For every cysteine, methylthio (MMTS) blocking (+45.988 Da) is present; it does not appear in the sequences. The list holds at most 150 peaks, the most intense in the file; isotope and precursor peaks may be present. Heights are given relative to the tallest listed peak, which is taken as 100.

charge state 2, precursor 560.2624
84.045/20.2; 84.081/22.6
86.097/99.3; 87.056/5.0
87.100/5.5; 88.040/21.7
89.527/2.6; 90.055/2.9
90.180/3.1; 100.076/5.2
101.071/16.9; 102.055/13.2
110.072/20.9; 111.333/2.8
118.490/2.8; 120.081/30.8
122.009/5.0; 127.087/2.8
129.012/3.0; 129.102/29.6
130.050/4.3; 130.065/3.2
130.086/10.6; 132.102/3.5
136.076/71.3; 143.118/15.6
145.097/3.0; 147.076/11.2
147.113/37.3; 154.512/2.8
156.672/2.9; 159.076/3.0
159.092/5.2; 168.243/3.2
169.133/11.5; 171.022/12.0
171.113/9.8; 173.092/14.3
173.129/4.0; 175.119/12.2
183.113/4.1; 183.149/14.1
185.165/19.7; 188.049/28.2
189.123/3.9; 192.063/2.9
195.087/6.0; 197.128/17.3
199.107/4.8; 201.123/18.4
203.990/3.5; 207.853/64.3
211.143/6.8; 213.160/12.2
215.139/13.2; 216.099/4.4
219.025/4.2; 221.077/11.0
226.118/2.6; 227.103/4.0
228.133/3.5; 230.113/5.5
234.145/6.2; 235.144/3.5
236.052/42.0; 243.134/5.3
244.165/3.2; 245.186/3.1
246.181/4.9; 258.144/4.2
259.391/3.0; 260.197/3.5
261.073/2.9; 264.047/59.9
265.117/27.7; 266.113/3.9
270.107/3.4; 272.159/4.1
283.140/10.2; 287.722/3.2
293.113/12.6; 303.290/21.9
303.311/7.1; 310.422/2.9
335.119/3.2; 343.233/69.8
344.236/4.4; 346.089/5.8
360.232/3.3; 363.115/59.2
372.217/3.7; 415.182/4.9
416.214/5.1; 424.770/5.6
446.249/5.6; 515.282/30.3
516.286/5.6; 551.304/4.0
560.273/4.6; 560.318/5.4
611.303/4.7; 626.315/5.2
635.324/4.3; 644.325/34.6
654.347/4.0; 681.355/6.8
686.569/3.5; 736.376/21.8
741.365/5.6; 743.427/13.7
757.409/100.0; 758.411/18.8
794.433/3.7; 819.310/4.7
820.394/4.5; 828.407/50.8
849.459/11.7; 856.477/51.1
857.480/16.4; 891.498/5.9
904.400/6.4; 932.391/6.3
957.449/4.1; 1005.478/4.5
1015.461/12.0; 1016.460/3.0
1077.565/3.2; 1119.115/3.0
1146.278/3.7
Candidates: {"NCVLEGDPVK": "99%"}
Molecular formula: C46H78N12O16S2
Calculated mass: 1118.5100 Da
Precursor error: +0.2 ppm
Matched intensity: 52%
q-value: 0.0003
From protein: NEDD4-binding protein 2-like 2 (N4bp2, F8VQG7)
Organism: Mus musculus
Assigned peaks: immonium E-H2O 84.05; immonium K-NH3 84.08; immonium L/I 86.10; a(1) 87.06; immonium L/I iso1 87.10; immonium D 88.04; immonium E 102.06; y(1)-H2O 129.10; y(1)-NH3 130.09; y(1) 147.11; internal PV-CO 169.13; internal VL-CO 185.17; internal PV 197.13; internal VL 213.16; internal LE-CO 215.14; a(2) 236.05; internal LE 243.13; y(2) 246.18; y(5) 2+ 258.14; b(2) 264.05; internal GDP 270.11; a(3) 335.12; y(3) 343.23; y(3) iso1 344.24; b(3)-NH3 346.09; b(3) 363.12; internal LEGD 415.18; y(5) 515.28; y(5) iso1 516.29; y(6)-H2O 626.32; y(6) 644.33; y(7) 757.41; y(7) iso1 758.41; y(8) 856.48; y(8) iso1 857.48; y(9) 1005.48

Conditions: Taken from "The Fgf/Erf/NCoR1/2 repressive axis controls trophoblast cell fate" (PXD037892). Taxon: Mus musculus. Conditions of this sample: strain: TSGFP trophoblast stem cell line; material: trophoblast stem cells; genotype: Tbl1x-3xFlag overexpression; treatment: PD0325901; dose: 3 µM; extract: anti-FLAG co-immunoprecipitation of nuclear extract, on-bead digest; method: Q Exactive HF. Cleavage enzyme: trypsin. The method of fragmentation was HCD.